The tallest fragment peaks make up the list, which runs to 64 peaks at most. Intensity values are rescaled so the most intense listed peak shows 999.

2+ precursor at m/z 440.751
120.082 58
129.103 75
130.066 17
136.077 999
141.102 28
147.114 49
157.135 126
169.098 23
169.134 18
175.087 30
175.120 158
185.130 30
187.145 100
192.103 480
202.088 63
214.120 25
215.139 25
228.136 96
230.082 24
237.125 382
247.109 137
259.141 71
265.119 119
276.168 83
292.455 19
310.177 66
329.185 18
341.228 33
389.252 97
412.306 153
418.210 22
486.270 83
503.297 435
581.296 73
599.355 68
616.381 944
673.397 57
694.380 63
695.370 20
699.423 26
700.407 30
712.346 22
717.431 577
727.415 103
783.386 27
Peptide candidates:
  YTLNLTR (99%)
Molecular formula: C39H65N11O12; Share of listed intensity explained: 72%; Bond coverage: 6 of 6; Measured neutral mass: 879.487 Da
What each peak is: 136.077 imm(Y), 175.120 y1, 187.145 int. TL-CO, 215.139 int. TL, 228.136 int. LN, 237.125 a2, 247.109 b2-H2O, 259.141 y2-NH3, 265.119 b2, 276.168 y2, 329.185 int. TLN, 389.252 y3, 486.270 y4-NH3, 503.297 y4, 599.355 y5-NH3, 616.381 y5, 699.423 y6-H2O, 700.407 y6-NH3, 717.431 y6

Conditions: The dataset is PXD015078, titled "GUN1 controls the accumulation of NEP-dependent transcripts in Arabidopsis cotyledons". The sample derives from Arabidopsis thaliana. Soluble protein extracts from 6-day-old seedlings grown on plates with or without the plastid translation inhibitor lincomycin were analysed by DDA proteomics to find chloroplast transit peptide fragments. Wild type and gun1 mutants were compared; the runs here are wild type (Col-0) only. Experimental condition: strain: Col-0; genotype: wild type; material: seedlings (cotyledons); treatment: lincomycin; time: 6 days after sowing; extract: soluble protein fraction. Protein digestion was performed with trypsin. Data were collected on Q Exactive.